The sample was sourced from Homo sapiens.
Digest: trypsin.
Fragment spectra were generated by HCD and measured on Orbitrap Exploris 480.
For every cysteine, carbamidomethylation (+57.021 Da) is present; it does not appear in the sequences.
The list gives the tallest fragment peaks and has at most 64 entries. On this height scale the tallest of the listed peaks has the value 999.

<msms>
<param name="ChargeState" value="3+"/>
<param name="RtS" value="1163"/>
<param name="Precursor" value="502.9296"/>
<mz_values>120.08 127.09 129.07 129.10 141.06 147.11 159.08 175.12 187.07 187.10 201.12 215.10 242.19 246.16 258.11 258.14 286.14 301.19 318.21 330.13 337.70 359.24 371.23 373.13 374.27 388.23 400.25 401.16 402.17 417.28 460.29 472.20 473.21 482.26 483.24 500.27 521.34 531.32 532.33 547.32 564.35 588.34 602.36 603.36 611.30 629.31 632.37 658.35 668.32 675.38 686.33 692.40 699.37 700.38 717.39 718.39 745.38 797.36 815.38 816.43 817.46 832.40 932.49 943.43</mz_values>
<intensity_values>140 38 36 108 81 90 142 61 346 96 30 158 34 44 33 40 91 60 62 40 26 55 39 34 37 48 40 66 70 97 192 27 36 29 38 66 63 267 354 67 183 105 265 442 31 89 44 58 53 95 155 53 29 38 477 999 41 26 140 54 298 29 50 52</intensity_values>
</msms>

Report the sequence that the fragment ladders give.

Since the precursor at m/z 502.9296 has charge 3+, its neutral mass is 1505.767 Da.

y series from the C-terminal end, starting value H2O + H+ (19.018):
y1 147.11: +128.09 = K
y2 318.21: +171.10 = K(+43.01)
y3 417.28: +99.07 = V
y4 564.35: +147.07 = F
y5 692.40: +128.05 = Q
From the end of the y ladder to the whole peptide (MH+): 814.37 = a gap of unknown composition

Beginning at a proton (1.007), read the b ions from the N-terminus:
b2 242.19: +241.18 = a gap that may be K + L/I (this step gives no order)
b3 371.23: +129.04 = E
b4 500.27: +129.04 = E
b5 629.31: +129.04 = E
b6 686.33: +57.02 = G
b7 815.38: +129.05 = E
b8 943.43: +128.05 = Q

Putting the steps together: [gap 241.18]EEEGEQFVK[+43.0058]K. This is not a full sequence.

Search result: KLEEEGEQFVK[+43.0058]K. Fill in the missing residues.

- KL: calculated 241.179, observed 241.18
Whole peptide: calculated 1505.773 Da, measured 1505.767.

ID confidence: fairly high, 90%
Annotated peaks: 120.08 immonium F | 129.10 y1-H2O | 147.11 y1 | 242.19 b2 | 301.19 y2-NH3 | 318.21 y2 | 371.23 b3 | 400.25 y3-NH3 | 417.28 y3 | 482.26 b4-H2O | 483.24 b4-NH3 | 500.27 b4 | 547.32 y4-NH3 | 564.35 y4 | 611.30 b5-H2O | 629.31 b5 | 668.32 b6-H2O | 675.38 y5-NH3 | 686.33 b6 | 692.40 y5 | 797.36 b7-H2O | 815.38 b7 | 943.43 b8